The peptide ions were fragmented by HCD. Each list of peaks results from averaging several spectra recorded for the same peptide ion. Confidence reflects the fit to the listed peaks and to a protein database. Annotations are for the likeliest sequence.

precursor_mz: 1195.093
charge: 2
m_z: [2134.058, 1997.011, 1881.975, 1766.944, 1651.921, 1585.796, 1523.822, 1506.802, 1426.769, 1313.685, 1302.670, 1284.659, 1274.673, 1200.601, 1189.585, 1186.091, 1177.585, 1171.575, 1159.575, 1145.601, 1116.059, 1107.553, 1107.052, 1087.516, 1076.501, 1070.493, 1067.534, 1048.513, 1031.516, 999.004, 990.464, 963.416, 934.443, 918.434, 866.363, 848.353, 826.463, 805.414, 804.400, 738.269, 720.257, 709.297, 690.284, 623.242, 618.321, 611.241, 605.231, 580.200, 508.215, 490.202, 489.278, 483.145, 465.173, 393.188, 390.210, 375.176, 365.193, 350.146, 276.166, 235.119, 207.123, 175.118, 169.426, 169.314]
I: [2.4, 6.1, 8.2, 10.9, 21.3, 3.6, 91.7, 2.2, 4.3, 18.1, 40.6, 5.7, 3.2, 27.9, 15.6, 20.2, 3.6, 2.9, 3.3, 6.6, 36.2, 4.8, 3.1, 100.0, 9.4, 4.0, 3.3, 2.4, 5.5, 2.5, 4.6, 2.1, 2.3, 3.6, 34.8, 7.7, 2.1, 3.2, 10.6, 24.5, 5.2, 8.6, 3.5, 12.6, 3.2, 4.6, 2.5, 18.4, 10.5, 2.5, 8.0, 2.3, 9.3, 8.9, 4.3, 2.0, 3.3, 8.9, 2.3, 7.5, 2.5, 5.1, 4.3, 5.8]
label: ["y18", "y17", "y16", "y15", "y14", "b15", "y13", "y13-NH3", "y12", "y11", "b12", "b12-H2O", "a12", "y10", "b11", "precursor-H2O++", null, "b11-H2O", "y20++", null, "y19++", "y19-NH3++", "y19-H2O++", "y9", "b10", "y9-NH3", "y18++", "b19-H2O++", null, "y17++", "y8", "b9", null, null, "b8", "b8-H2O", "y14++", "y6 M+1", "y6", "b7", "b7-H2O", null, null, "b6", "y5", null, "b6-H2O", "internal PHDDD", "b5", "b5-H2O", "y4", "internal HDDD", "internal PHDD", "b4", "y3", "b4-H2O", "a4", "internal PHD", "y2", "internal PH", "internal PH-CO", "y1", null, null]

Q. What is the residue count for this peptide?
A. Residues: 21.

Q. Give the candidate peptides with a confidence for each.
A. ASPHDDDKPILLPGEWEVNTR
How sure: 0.99
Other contenders: n/a

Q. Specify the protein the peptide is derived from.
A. Hydroxycarboxylate dehydrogenase B (hcxB, P30178), residues 300 to 320.